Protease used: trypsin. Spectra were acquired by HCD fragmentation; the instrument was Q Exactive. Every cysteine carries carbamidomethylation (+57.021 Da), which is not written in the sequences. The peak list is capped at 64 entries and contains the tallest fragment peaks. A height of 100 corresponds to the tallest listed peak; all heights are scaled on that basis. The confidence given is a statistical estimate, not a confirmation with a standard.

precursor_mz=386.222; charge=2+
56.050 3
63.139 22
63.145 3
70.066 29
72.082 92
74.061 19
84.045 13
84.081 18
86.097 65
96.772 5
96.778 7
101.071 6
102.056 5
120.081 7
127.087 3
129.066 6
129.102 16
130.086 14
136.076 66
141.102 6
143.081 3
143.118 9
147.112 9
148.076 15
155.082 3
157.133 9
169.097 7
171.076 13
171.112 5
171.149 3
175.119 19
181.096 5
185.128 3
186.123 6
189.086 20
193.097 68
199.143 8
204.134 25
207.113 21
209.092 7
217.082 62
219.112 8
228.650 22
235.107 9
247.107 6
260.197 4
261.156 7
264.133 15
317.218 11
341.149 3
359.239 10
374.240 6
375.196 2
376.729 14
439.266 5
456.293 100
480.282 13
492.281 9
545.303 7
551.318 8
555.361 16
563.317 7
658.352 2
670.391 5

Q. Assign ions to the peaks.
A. 175.12: y1, 359.24: y3, 456.29: y4, 228.65: y4^2, 555.36: y5, 670.39: y6, 217.08: b2, 439.27: y4-17, 74.06: a1, 189.09: a2, 141.10: internal-PA-28, 157.13: internal-AI-28, 169.10: internal-PA, 185.13: internal-AI, 70.07: immonium P, 72.08: immonium V, 86.10: immonium L/I

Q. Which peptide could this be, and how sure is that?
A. TDVPAIR
Estimated confidence: firm

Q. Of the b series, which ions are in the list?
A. b2.

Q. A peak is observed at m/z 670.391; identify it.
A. That's y6 at m/z 670.391, in other words the last 6 residues (DVPAIR), charge 1+.

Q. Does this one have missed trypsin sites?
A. None present.

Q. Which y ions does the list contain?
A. y1, y3, y4, y5 and y6.